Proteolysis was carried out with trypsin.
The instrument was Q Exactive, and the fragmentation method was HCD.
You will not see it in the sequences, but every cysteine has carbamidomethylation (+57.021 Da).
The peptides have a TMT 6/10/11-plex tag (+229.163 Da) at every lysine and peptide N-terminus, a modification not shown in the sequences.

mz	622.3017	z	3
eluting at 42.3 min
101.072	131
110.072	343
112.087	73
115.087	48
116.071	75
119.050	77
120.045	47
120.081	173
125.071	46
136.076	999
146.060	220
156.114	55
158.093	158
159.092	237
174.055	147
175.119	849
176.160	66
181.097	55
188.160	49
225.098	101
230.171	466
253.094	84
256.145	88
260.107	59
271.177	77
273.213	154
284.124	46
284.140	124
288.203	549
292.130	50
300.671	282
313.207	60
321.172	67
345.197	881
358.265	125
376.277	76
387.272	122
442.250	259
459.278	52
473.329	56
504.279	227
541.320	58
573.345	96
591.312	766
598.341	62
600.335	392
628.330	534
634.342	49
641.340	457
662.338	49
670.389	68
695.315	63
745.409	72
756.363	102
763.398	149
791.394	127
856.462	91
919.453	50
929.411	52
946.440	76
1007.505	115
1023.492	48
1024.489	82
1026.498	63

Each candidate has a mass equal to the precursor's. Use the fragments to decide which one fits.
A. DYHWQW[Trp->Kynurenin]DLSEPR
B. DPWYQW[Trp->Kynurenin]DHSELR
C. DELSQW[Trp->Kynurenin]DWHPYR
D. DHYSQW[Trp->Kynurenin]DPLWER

Answer B: DPWYQW[Trp->Kynurenin]DHSELR. Matched b and y ions per candidate: 2 for A, 12 for B, 2 for C and 2 for D.

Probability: 90%
Annotation: 101.072 imm Q; 110.072 imm H; 112.087 imm R-NH3; 136.076 imm Y; 158.093 y1-NH3; 159.092 imm W; 175.119 y1; 225.098 int. HS; 230.171 intact tag; 253.094 int. DH; 256.145 int. PW-CO; 271.177 y2-NH3; 284.140 int. PW; 288.203 y2; 292.130 int. YQ; 321.172 y5²⁺; 345.197 b1; 442.250 b2; 504.279 y4; 600.335 a3; 628.330 b3; 641.340 y5; 756.363 y6; 763.398 a4; 791.394 b4; 919.453 b5; 929.411 y7-NH3; 946.440 y7